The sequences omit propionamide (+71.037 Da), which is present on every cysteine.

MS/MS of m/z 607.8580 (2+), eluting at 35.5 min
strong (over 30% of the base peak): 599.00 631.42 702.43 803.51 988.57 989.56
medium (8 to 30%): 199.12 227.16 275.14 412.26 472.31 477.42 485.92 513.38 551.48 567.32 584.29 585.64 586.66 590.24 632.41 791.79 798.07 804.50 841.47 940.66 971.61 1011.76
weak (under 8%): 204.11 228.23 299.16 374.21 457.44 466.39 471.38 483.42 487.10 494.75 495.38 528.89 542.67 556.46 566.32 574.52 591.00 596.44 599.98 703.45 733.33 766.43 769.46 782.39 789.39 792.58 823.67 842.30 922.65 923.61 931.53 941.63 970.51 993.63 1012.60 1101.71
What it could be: {"ILGQTAGSLVAGK": "secure, 99%"}
Modifications: none
Molecular formula: C53H95N15O17
Error: -1.3 ppm
Matched intensity: 75%
Backbone bonds with an ion: 9 of 12
Neutral mass: 1213.701 Da
Order taken from the database: G7-L9, G12-K13
Fragment ions:
| m/z | ion |
|---|---|
| 988.57 | y11 |
| 599.00 | precursor-H2O 2+ |
| 803.51 | y9 |
| 631.42 | y7 |
| 702.43 | y8 |
| 989.56 | y11 M+1 |
| 485.92 | y11-H2O 2+ |
| 804.50 | y9 M+1 |
| 551.48 | y12 2+ |
| 584.29 | b6 |
| 227.16 | b2 |
| 199.12 | a2 |
| 412.26 | b4 |
| 275.14 | y3 |
| 632.41 | y7 M+1 |
| 940.66 | b10 |
| 841.47 | b9 |
| 513.38 | b5 |
| 971.61 | y11-NH3 |
| 567.32 | b6-NH3 |
| 374.21 | y4 |
| 703.45 | y8 M+1 |
| 495.38 | b5-H2O |
| 970.51 | y11-H2O |
| 931.53 | y10 |
| 566.32 | b6-H2O |
| 494.75 | y11 2+ |
| 993.63 | b11-H2O |
| 922.65 | b10-H2O |
| 842.30 | b9 M+1 |
| 1101.71 | y12 |
| 204.11 | y2 |
| 466.39 | y10 2+ |
| 941.63 | b10 M+1 |

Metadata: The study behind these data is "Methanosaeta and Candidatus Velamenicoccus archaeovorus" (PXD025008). Experimental condition: run type: fraction series; organism: Methanosaeta and Candidatus Velamenicoccus archaeovorus (enrichment culture); material: cells; medium: methanogenic medium with limonene as carbon source; extract: 10 000 S pellet (10kS cells); fraction: gel slice 02. Proteolysis was carried out with trypsin. How were the spectra acquired? On LTQ Orbitrap Velos, using CID. Expect fragment mass errors of up to 0.5 m/z.